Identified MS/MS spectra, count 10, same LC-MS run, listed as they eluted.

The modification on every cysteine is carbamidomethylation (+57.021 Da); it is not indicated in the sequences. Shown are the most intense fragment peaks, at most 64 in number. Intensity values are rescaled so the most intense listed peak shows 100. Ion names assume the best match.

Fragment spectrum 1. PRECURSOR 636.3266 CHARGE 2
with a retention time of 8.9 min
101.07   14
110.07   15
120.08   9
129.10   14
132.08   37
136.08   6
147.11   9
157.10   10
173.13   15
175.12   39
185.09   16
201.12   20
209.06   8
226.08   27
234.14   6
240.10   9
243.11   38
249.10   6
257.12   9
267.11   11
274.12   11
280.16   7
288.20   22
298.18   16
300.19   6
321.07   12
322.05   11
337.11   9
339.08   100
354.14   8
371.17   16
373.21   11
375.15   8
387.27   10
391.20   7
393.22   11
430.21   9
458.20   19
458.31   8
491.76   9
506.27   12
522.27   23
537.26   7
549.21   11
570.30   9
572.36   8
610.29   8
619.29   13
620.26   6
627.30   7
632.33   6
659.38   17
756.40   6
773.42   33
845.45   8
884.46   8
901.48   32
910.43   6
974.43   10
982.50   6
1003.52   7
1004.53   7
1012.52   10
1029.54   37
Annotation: 175.12 (y1), 288.20 (y2), 387.27 (y3), 458.31 (y4), 659.38 (y6), 773.42 (y7), 901.48 (y8), 1029.54 (y9), 243.11 (b2), 371.17 (b3), 756.40 (y7-NH3), 884.46 (y8-NH3), 1012.52 (y9-NH3), 506.27 (y9-H2O^2), 570.30 (y10-H2O^2), 226.08 (b2-NH3), 354.14 (b3-NH3), 101.07 (immonium Q)
First choice: NQQQNSNAVLR (98%)
Cleavages seen: 8 of 10

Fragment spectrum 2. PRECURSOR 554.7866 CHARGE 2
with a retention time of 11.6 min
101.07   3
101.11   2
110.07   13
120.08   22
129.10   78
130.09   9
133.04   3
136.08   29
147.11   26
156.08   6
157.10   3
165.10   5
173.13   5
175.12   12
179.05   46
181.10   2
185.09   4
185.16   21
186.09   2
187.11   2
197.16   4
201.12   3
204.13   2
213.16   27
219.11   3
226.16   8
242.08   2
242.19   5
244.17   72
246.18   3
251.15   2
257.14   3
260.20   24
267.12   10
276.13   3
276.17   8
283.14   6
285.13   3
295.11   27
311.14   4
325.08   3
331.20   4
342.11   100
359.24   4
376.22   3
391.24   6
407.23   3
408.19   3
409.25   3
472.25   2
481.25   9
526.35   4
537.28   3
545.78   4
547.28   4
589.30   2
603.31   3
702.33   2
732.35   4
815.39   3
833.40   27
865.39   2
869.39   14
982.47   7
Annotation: 175.12 (y1), 359.24 (y3), 603.31 (y5), 732.35 (y6), 833.40 (y7), 481.25 (y8^2), 276.17 (b2), 815.39 (y7-H2O), 472.25 (y8-H2O^2), 545.78 (parent-H2O^2), 101.11 (immonium K), 120.08 (immonium F)
First choice: FKTEEDAIR (90%)
Cleavages seen: 6 of 8

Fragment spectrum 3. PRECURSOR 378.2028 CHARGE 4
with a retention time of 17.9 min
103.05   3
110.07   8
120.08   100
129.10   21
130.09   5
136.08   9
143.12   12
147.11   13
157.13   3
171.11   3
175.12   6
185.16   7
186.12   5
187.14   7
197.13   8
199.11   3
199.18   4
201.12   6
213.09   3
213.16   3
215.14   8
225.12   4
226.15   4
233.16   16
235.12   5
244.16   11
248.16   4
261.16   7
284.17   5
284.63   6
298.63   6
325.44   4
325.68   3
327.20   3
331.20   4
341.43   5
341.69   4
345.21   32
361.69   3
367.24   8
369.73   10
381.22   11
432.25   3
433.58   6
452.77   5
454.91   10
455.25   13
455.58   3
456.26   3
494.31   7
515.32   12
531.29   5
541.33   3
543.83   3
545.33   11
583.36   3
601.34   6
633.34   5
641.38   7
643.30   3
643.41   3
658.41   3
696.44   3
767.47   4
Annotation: 147.11 (y1), 244.16 (y2), 583.36 (y5), 696.44 (y6), 767.47 (y7), 452.77 (y8^2), 633.34 (y11^2), 454.91 (y12^3), 341.43 (y12^4), 129.10 (y1-H2O), 130.09 (y1-NH3), 226.15 (y2-H2O), 601.34 (y11-CH4SO^2), 110.07 (immonium H), 120.08 (immonium F), 341.69 (y12^4 13C)
First choice: FPDM[Oxidation]VHALKPNPK (99%)
Cleavages seen: 8 of 12

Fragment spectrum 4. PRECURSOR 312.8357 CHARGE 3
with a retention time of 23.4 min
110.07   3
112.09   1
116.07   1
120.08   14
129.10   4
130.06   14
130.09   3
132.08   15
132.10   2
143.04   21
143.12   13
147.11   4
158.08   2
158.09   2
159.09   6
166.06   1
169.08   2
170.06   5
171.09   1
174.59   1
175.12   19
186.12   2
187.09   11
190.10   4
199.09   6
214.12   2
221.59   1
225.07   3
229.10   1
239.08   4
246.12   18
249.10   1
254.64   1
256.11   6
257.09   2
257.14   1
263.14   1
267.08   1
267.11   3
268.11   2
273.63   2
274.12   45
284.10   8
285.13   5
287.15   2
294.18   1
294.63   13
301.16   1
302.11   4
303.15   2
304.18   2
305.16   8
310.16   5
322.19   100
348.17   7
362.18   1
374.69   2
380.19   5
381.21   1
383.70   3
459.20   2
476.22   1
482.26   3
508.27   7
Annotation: 147.11 (y1), 294.18 (y2), 482.26 (y4), 310.16 (y5^2), 383.70 (y6^2), 129.10 (y1-H2O), 130.09 (y1-NH3), 301.16 (y5-H2O^2), 374.69 (y6-H2O^2), 143.12 (a2), 110.07 (immonium H), 120.08 (immonium F)
First choice: GLFHTSFK (90%)
Cleavages seen: 5 of 7

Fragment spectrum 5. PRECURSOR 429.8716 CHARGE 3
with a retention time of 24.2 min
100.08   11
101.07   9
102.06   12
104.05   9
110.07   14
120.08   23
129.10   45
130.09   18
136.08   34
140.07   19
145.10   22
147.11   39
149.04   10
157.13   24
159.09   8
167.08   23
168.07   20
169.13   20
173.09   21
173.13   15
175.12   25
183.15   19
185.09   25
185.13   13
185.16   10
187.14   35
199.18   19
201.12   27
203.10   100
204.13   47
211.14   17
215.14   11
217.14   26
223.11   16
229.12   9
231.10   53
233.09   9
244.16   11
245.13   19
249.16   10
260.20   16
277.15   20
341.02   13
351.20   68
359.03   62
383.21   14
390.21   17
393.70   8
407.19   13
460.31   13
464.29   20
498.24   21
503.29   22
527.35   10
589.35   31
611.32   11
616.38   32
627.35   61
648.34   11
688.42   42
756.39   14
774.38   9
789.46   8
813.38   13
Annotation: 175.12 (y1), 383.21 (y3), 498.24 (y4), 611.32 (y5), 813.38 (y7), 407.19 (y7^2), 102.06 (a1), 233.09 (a2), 104.05 (immonium M), 110.07 (immonium H)
First choice: EMTLSDIDAHR (90%)
Cleavages seen: 5 of 10
Apparently also in the isolation window: TEYLFGK [z=2] - 147.11 (y1), 204.13 (y2), 231.10 (b2), 351.20 (y3), 464.29 (y4), 627.35 (y5), 756.39 (y6)

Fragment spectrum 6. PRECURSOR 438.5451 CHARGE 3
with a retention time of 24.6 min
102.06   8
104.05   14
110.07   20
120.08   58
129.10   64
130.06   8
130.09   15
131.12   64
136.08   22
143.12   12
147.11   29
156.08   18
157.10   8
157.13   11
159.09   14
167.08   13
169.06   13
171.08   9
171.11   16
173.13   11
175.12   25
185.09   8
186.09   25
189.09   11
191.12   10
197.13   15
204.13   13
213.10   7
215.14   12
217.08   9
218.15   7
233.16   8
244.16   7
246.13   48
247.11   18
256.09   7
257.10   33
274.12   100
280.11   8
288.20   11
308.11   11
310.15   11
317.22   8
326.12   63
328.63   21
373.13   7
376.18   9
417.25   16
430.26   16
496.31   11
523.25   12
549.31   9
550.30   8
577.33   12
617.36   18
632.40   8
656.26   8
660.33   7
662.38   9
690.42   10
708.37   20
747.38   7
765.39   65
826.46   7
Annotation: 147.11 (y1), 204.13 (y2), 376.18 (y4), 523.25 (y5), 660.33 (b6), 129.10 (y1-H2O), 130.09 (y1-NH3), 104.05 (immonium M), 120.08 (immonium F), 136.08 (immonium Y)
First choice: DGKPYVMFGDGK (85%)
Cleavages seen: 5 of 11

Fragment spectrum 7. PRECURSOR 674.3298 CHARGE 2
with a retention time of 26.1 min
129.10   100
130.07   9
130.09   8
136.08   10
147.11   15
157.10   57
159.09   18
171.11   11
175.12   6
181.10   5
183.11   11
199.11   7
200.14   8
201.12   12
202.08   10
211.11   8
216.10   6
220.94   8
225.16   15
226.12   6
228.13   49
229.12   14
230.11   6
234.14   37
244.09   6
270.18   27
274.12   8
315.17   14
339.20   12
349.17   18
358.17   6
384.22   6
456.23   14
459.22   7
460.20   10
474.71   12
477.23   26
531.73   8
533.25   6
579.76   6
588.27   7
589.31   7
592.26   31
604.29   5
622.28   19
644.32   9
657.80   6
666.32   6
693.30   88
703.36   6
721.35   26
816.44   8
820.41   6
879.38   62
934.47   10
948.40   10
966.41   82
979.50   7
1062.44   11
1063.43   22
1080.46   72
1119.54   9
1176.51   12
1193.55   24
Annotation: 175.12 (y1), 622.28 (y5), 721.35 (y6), 820.41 (y7), 934.47 (y8), 1119.54 (y10), 229.12 (b2), 459.22 (y8-NH3^2), 211.11 (b2-H2O), 201.12 (a2), 315.17 (a3)
First choice: VENANVVGMMQR (90%)
Cleavages seen: 6 of 11

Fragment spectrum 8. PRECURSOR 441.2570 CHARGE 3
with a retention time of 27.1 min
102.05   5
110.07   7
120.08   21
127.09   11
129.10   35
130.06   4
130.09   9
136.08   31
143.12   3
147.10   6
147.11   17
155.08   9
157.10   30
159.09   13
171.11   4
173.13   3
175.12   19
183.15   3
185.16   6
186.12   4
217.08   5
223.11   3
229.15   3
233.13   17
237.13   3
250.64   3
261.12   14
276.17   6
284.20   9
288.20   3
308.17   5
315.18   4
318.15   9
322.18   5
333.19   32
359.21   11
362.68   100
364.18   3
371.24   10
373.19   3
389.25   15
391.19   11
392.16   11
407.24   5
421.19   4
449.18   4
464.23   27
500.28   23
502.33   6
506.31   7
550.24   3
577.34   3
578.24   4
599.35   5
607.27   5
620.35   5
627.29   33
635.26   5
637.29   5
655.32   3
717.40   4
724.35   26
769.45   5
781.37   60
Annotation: 175.12 (y1), 276.17 (y2), 389.25 (y3), 502.33 (y4), 237.13 (b2), 308.17 (b3), 407.24 (b4), 506.31 (b5), 577.34 (b6), 371.24 (y3-H2O), 186.12 (y3-H2O^2), 102.05 (immonium E), 110.07 (immonium H)
First choice: VHAVVANELLTR (90%)
Cleavages seen: 9 of 11

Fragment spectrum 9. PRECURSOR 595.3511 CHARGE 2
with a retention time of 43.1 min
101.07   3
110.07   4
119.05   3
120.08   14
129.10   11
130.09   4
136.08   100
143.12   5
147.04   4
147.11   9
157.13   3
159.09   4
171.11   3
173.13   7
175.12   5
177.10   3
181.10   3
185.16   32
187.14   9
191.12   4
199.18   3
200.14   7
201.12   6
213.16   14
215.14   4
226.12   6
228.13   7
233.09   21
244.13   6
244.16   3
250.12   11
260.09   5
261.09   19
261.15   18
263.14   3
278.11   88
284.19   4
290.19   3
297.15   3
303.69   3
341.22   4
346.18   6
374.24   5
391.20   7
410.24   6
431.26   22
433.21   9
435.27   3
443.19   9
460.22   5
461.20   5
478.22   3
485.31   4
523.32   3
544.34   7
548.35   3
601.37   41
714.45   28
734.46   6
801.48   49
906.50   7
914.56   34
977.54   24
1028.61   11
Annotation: 175.12 (y1), 435.27 (y3), 548.35 (y4), 734.46 (y6), 906.50 (y8), 977.54 (y9), 213.16 (b2), 284.19 (b3), 341.22 (b4), 185.16 (a2), 120.08 (immonium F)
First choice: LVAGDSVIFIR (90%)
Cleavages seen: 7 of 10
Apparently also in the isolation window: YNLSLGLGLNK [z=2] - 147.11 (y1), 261.15 (y2), 278.11 (b2), 374.24 (y3), 391.20 (b3), 431.26 (y4), 478.22 (b4), 544.34 (y5), 601.37 (y6), 714.45 (y7), 801.48 (y8), 914.56 (y9), 1028.61 (y10)

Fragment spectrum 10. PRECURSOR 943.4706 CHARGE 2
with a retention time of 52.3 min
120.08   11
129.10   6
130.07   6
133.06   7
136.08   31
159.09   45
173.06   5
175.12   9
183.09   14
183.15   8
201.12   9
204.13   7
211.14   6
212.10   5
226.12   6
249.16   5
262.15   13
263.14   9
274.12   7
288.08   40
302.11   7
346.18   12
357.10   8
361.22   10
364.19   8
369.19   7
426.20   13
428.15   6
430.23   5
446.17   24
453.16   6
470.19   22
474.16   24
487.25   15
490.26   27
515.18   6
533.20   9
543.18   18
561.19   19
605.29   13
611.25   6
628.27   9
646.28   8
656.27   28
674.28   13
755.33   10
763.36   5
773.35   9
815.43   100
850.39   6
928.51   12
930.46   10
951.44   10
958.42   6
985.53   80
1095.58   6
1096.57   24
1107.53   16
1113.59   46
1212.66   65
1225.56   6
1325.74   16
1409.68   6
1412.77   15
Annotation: 175.12 (y1), 262.15 (y2), 361.22 (y3), 490.26 (y4), 605.29 (y5), 815.43 (y7), 928.51 (y8), 985.53 (y9), 1113.59 (y10), 1212.66 (y11), 1325.74 (y12), 1412.77 (y13), 1095.58 (y10-H2O), 1096.57 (y10-NH3), 543.18 (b5-NH3), 656.27 (b6-NH3), 755.33 (b7-NH3), 173.06 (int(GD)), 183.15 (int(LP-CO)), 201.12 (int(SI)), 211.14 (int(LP)), 274.12 (int(WS)), 302.11 (int(DW)), 446.17 (int(GDWS)), 159.09 (immonium W)
First choice: NGDWSIVQGLPIDEVSR as its M+1 isotope (90%)
Cleavages seen: 12 of 16

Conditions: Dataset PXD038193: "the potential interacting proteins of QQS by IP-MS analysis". The sample derives from Arabidopsis thaliana. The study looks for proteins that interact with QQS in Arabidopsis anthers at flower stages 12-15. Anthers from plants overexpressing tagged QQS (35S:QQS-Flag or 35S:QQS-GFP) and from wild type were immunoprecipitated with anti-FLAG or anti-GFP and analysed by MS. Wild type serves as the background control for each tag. Conditions of this sample: material: anthers; time: flower stage 12-15; genotype: QQS overexpression (35S:QQS-Flag); extract: anti-FLAG immunoprecipitation. Cleaved with trypsin. Data were collected with HCD fragmentation on LTQ.